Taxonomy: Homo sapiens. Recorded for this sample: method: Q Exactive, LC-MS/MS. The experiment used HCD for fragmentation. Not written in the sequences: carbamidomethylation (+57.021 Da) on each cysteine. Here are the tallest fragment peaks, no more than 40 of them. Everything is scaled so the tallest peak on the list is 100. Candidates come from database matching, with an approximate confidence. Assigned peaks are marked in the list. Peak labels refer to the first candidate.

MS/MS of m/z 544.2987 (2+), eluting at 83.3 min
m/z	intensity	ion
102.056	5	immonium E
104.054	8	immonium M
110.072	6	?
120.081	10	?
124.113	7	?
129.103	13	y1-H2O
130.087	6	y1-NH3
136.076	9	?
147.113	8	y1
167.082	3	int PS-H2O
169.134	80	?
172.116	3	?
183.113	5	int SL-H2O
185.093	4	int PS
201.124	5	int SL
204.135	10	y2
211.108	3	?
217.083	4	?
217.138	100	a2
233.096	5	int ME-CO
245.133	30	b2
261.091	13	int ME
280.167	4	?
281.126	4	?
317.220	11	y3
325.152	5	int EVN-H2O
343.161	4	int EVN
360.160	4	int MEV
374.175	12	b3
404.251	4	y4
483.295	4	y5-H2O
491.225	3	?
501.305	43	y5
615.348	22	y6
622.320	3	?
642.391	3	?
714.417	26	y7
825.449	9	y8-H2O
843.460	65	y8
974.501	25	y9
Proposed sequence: IMEVNPSLGK
Reliability: confident, 99%
Formula: C47H82N12O15S | Theoretical neutral mass: 1086.5743 Da | Error: +7.8 ppm | Bonds covered: 9 of 9 | Protein: Arginase-1 (ARG1, P05089) | Protein positions: 275-284 | Protein's organism: Homo sapiens